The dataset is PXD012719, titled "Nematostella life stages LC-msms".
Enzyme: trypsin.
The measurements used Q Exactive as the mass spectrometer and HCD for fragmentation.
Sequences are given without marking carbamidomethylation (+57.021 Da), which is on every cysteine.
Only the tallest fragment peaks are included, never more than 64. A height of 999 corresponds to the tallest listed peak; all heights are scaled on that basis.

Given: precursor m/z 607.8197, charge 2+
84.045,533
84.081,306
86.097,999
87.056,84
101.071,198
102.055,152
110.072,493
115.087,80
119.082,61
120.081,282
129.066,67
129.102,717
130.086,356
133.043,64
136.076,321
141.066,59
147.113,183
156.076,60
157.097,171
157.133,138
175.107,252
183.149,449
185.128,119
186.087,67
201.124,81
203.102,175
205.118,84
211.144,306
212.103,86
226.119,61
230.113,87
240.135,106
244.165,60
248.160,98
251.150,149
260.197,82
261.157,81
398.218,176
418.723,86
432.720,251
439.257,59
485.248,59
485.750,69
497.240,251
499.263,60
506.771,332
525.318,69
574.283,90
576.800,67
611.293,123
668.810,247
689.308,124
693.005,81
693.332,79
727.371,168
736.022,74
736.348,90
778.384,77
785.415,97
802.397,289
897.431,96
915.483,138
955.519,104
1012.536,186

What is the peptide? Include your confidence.
#1 TTPLIDYYTK (99%)

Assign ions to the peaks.
immonium K-NH3 = 84.08, immonium L/I = 86.10, y1-H2O = 129.10, y1-NH3 = 130.09, immonium Y = 136.08, y1 = 147.11, a2 = 175.11, b2 = 203.10, y2 = 248.16, int PLID = 439.26, y8 2+ = 506.77, y4 = 574.28, y5 = 689.31, y6 = 802.40, y7 = 915.48, y8 = 1012.54